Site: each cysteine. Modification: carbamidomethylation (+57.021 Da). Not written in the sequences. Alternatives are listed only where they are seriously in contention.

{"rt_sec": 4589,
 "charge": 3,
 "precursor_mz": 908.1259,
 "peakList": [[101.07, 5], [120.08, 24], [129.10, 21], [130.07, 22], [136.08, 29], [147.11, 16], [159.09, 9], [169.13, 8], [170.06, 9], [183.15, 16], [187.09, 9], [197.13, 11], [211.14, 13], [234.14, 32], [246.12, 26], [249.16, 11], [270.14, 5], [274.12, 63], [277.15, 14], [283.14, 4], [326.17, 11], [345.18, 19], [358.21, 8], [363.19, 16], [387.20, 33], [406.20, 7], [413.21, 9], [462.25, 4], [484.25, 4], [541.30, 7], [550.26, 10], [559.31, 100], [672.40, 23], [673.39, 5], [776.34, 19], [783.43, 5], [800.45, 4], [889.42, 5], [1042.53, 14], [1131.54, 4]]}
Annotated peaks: y1 (147.11); y2 (234.14); y3 (363.19); y4 (462.25); y5 (559.31); y6 (672.40); y7 (800.45); b2 (274.12); b3 (387.20); b4 (550.26); y1-H2O (129.10); y3-H2O (345.18); y5-H2O (541.30); y7-NH3 (783.43); a2 (246.12); int PV-CO (169.13); int PI-CO (183.15); int PV (197.13); int PI (211.14); int LY-CO (249.16); int LY (277.15); int PVE (326.17); int PIF (358.21); int YLE (406.20); int INQQ (484.25); Q immonium (101.07); F immonium (120.08); Y immonium (136.08); W immonium (159.09)
Peptide matches:
* SWLYLEPIFSSEDINQQLPVESK [confident, 99%]
Calculated mass: 2721.3538 Da | Source protein: Dynein axonemal heavy chain 1 (DNAH1, Q9P2D7) | Species: Homo sapiens | Order not shown by the fragments: S1-W2, L5-Q16

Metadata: Source organism: Homo sapiens. Recorded for this sample: material: ejaculated spermatozoa. Digestion was done with trypsin. Fragmentation mode: HCD.